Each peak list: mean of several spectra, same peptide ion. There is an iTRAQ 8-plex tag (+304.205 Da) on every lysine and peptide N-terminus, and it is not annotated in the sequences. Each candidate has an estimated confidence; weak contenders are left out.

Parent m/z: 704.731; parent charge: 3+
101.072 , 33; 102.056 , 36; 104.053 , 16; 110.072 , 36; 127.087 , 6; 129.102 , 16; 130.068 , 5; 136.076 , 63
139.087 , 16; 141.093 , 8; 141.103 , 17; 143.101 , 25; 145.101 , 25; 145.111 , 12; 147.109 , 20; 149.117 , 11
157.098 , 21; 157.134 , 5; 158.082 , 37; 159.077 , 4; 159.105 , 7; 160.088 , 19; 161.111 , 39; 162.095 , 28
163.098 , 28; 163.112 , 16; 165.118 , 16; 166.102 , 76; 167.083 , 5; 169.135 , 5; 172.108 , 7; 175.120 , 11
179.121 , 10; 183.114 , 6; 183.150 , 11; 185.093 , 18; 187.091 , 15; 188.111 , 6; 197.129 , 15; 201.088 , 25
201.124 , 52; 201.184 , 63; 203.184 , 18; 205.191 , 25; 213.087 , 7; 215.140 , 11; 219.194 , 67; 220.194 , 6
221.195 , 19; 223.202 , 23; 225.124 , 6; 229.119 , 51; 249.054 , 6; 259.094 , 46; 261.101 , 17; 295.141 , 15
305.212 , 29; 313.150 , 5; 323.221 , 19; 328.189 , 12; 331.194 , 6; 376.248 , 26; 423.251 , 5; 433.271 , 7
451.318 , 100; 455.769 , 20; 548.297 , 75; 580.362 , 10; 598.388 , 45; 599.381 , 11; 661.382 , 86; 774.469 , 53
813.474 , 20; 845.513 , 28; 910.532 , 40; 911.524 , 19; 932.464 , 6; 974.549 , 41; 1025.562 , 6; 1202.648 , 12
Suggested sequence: AGDLLAEIDPSQFK [very high]
PTMs: only the fixed ones | Molecular formula: C81[13C]14H154N22[15N]2O29 | Matched intensity: 37% | Source protein: Multidrug resistance protein MdtA (mdtA, P76397) | Order not fixed by the main ion series: S11-Q12
Peak annotations: 101.072 Q immonium; 102.056 E immonium; 295.141 internal PSQ-18; 305.212 tag ion; 313.150 internal PSQ; 376.248 b1; 433.271 b2; 451.318 y1; 455.769 y5(2+); 548.297 b3; 598.388 y2; 599.381 y2 13C; 661.382 b4; 774.469 b5; 813.474 y4; 845.513 b6; 910.532 y5; 911.524 y5 13C; 974.549 b7; 1025.562 y6; 1202.648 b9

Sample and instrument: Material from Escherichia coli was analysed. Fragmentation was carried out by HCD.